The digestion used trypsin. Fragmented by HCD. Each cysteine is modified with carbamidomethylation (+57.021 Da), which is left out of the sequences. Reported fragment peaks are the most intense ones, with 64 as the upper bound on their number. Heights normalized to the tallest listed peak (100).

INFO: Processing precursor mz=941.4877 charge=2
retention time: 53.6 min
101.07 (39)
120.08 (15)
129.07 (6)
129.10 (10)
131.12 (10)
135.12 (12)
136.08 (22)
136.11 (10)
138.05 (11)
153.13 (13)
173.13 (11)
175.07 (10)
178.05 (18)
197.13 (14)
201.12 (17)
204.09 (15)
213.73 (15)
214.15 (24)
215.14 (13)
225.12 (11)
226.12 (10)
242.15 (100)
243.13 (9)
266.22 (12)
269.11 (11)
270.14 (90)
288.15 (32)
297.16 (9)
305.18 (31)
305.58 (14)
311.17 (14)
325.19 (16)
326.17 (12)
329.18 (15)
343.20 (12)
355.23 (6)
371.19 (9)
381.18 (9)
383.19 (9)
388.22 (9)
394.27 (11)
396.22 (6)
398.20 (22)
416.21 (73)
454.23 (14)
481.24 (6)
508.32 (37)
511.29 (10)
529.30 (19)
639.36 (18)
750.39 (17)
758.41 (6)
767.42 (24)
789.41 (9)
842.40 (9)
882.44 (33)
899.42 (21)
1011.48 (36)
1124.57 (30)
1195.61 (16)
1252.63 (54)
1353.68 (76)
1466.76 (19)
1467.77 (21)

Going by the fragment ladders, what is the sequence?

With m/z 941.4877 and charge 2+, the precursor has a neutral mass of 1880.961 Da.

y ions in order from the C-terminus, measured from water plus a proton (19.018):
y1 153.13: +134.11 = K(+6.02)
y2 266.22: +113.09 = L/I
y3 394.27: +128.05 = Q
y4 508.32: +114.05 = N
y5 639.36: +131.04 = M
y6 767.42: +128.06 = Q
y7 882.44: +115.02 = D
y8 1011.48: +129.04 = E
y9 1124.57: +113.09 = L/I
y10 1195.61: +71.04 = A
y11 1252.63: +57.02 = G
y12 1353.68: +101.05 = T
y13 1466.76: +113.08 = L/I
Step from the final y ion to the whole peptide (MH+): 415.21 = residues not identified by this step

b series, read from the N-terminus, beginning at a proton (1.007):
b2 175.07: +174.06 = a gap consistent with S + S
b3 288.15: +113.08 = L/I
b4 416.21: +128.06 = Q
b5 529.30: +113.09 = L/I
b 758.41: +229.11 = a mass that would fit Q + T

These singly charged ions give only part of the sequence: [gap 174.06]LQLTGALEDQMNQLK(+6). L is written for L/I.

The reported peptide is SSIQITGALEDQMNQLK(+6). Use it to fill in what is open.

- SS: calculated 174.064, observed 174.06
Peptide mass: 1880.961 Da (calculated).

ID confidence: near certain
Fragment annotation:
153.13 y(1)
266.22 y(2)
394.27 y(3)
508.32 y(4)
639.36 y(5)
767.42 y(6)
882.44 y(7)
1011.48 y(8)
1124.57 y(9)
1195.61 y(10)
1252.63 y(11)
1353.68 y(12)
1466.76 y(13)
175.07 b(2)
288.15 b(3)
416.21 b(4)
529.30 b(5)
758.41 b(8)
135.12 y(1)-H2O
136.11 y(1)-NH3
750.39 y(6)-NH3
789.41 y(14)-NH3++
270.14 b(3)-H2O
398.20 b(4)-H2O
511.29 b(5)-H2O
388.22 a(4)
129.07 internal GA
173.13 internal SI-CO
197.13 internal IT-H2O
201.12 internal SI
214.15 internal IQ-CO
215.14 internal IT
225.12 internal LE-H2O
242.15 internal IQ
243.13 internal LE
311.17 internal SIQ-H2O
325.19 internal QIT-H2O
329.18 internal SIQ
343.20 internal QIT
355.23 internal IQI
371.19 internal GALE
101.07 immonium Q
1467.77 y(13) isotope